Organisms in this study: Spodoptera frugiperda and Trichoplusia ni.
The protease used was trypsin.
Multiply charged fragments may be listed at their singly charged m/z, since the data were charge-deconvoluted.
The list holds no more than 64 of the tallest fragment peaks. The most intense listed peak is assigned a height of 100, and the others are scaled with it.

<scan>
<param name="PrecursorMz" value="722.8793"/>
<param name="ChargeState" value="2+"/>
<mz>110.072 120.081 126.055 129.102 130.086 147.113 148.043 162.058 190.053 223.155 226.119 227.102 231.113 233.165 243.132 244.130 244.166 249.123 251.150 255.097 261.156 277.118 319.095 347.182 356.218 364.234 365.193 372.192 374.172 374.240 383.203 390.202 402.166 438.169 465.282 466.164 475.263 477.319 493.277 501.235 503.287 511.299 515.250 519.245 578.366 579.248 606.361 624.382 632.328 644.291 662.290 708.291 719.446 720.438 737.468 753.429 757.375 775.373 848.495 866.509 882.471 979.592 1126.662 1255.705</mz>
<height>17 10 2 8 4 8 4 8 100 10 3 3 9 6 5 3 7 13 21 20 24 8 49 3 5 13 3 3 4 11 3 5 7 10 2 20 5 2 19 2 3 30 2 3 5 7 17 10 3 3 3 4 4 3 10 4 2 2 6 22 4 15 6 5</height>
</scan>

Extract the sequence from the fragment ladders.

Precursor m/z 722.8793 at 2+ works out to 1443.744 Da neutral mass.

From a start of water plus a proton (19.018), the y ions read from the C-terminal end:
y1 147.113: +128.095 = K
y2 261.156: +114.043 = N
y3 374.240: +113.084 = L/I
y4 511.299: +137.059 = H
y5 624.382: +113.083 = L/I
y6 737.468: +113.086 = L/I
y7 866.509: +129.041 = E
y8 979.592: +113.083 = L/I
y9 1126.662: +147.070 = F
y10 1255.705: +129.043 = E
Step from the last y ion to MH+: 189.05 = M(+15.99) with the terminal +42.01

b series, N-terminal residue first, counted from a proton (1.007):
b1 190.053: +189.046 = M(+15.99) with the terminal +42.01
b2 319.095: +129.042 = E
b3 466.164: +147.069 = F
b4 579.248: +113.084 = L/I
b5 708.291: +129.043 = E

We match the spectrum to [Acetyl]-M[Oxidation]EFIELIHINK, calculated mass 1443.743 Da. Note that the steps do not separate L from I.

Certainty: 99%
Fragment ions: 110.072 is imm H | 120.081 is imm F | 129.102 is y1-H2O+ | 130.086 is y1-NH3+ | 147.113 is y1+ | 162.058 is a1+ | 190.053 is b1+ | 223.155 is int. IH-CO | 243.132 is int. IE | 244.130 is y2-NH3+ | 249.123 is int. EF-CO | 251.150 is int. IH | 255.097 is b2-CH4SO+ | 261.156 is y2+ | 277.118 is int. EF | 319.095 is b2+ | 356.218 is int. IEL | 364.234 is int. LIH | 365.193 is int. HIN | 372.192 is int. EFI-H2O | 374.240 is y3+ | 390.202 is int. EFI | 402.166 is b3-CH4SO+ | 438.169 is a3+ | 466.164 is b3+ | 477.319 is int. LIHI | 493.277 is int. ELIH | 503.287 is int. FIEL | 511.299 is y4+ | 515.250 is b4-CH4SO+ | 519.245 is int. EFIE | 579.248 is b4+ | 624.382 is y5+ | 644.291 is b5-CH4SO+ | 708.291 is b5+ | 720.438 is y6-NH3+ | 737.468 is y6+ | 757.375 is b6-CH4SO+ | 848.495 is y7-H2O+ | 866.509 is y7+ | 979.592 is y8+ | 1126.662 is y9+ | 1255.705 is y10+